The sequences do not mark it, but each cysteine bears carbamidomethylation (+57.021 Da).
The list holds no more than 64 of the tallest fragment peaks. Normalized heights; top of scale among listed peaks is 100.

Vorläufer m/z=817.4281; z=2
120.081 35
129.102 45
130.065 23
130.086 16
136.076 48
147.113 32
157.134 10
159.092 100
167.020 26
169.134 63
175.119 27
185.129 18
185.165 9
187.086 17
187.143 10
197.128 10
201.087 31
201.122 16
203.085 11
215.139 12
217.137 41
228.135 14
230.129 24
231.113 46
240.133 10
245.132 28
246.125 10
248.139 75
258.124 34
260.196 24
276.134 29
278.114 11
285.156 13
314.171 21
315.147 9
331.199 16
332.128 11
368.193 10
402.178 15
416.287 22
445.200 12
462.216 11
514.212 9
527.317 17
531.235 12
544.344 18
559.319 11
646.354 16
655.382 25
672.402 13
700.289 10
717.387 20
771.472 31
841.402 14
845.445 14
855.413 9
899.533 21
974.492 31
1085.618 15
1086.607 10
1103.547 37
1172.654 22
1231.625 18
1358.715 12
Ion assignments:
imm. F 120.081
y1-H2O 129.102
y1-NH3 130.086
y1 147.113
imm. W 159.092
a2 248.139
b2-H2O 258.124
y2 260.196
b2 276.134
internal-QGV 285.156
internal-SWQ 402.178
y4 416.287
b3 462.216
y5-NH3 527.317
b4-H2O 531.235
y5 544.344
y6-NH3 655.382
y6 672.402
y7 771.472
y8 899.533
y9 1085.618
y10 1172.654
y11 1358.715
Peptide call: QFWSWQVQQGVLK - 0.99
Modified residues: none
Calculated mass: 1632.8413 Da
Mass error: +0.2 ppm
Explained intensity: 44%
Bond coverage: 10 of 12
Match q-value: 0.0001
Observed mass: 1632.842 Da
Residues whose order the peaks leave open: Q1-F2, G10-V11

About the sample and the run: The protease here was trypsin. Instrument used: Q Exactive. Fragmentation used: HCD.